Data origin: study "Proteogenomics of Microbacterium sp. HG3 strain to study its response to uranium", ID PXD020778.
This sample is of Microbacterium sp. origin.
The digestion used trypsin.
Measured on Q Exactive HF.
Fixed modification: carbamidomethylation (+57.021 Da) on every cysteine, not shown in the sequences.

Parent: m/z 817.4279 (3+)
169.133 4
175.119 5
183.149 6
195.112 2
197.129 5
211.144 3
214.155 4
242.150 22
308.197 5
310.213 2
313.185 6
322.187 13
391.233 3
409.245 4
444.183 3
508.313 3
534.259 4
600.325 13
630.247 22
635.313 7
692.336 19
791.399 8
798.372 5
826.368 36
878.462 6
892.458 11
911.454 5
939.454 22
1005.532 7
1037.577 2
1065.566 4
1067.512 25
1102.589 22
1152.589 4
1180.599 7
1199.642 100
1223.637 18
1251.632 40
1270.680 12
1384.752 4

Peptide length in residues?
Length: 23 residues.

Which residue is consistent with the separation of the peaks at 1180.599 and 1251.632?
They sit 71.033 apart, and that matches alanine (A) (residue mass 71.037).

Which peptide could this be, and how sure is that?
ADDRGDPVIQLAPPLTVGPSEFR (0.99)

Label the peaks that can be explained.
169.133 int PV-CO | 175.119 y(1) | 183.149 int PL-CO | 195.112 int PP | 197.129 int PV | 211.144 int PL | 214.155 int IQ-CO | 242.150 int IQ | 308.197 int PPL | 310.213 int PVI | 313.185 int QLA | 322.187 y(2) | 409.245 int PPLT | 444.183 int DDRG | 508.313 int PPLTV | 534.259 b(10)^2+ | 600.325 y(11)^2+ | 630.247 b(6) | 635.313 y(5) | 692.336 y(6) | 791.399 y(7) | 798.372 a(8) | 826.368 b(8) | 892.458 y(8) | 911.454 a(9) | 939.454 b(9) | 1005.532 y(9) | 1067.512 b(10) | 1102.589 y(10) | 1180.599 b(11) | 1199.642 y(11) | 1223.637 a(12) | 1251.632 b(12) | 1270.680 y(12)

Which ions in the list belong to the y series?
y1, y2, y5, y6, y7, y8, y9, y10, y11 and y12.